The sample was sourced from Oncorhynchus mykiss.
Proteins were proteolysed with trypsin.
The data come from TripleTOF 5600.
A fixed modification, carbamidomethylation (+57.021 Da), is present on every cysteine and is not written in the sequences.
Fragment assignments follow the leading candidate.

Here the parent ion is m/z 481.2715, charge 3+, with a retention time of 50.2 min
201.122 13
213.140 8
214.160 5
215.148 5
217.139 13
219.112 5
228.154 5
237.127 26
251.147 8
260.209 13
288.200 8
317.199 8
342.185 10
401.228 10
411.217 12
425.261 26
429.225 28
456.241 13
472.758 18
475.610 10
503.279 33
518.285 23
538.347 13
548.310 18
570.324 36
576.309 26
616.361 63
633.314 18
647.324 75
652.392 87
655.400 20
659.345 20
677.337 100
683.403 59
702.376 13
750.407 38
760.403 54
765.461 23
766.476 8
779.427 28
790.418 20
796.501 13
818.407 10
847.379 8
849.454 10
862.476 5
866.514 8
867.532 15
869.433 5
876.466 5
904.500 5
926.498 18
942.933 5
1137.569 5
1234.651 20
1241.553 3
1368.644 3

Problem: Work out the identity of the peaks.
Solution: 288.200 (y2 +LR), 425.261 (y3 +H), 538.347 (y4 +L), 652.392 (y5 +N), 765.461 (y6 +I), 866.514 (y7 +T), 342.185 (b3 +RGQ), 429.225 (b4 +S), 677.337 (b6 +FT), 790.418 (b7 +I), 411.217 (b4-H2O), 1137.569 (b10-NH3)

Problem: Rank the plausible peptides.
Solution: RGQSFTINLHLR
Conf.: almost certain

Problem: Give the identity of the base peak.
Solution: The signal at m/z 677.337 corresponds to b6, namely the first 6 residues (RGQSFT), charge 1+.

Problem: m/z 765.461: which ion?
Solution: m/z 765.461 is due to y6, that is, the last 6 residues (INLHLR), charge 1+.

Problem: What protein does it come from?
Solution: protein-glutamine gamma-glutamyltransferase (LOC110528485, A0A8C7UTF8), residues 1851 to 1862; number of other genes with the same peptide: 1.

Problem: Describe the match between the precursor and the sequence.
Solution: Using the theoretical m/z of 481.2723, one obtains an error of -1.6 ppm.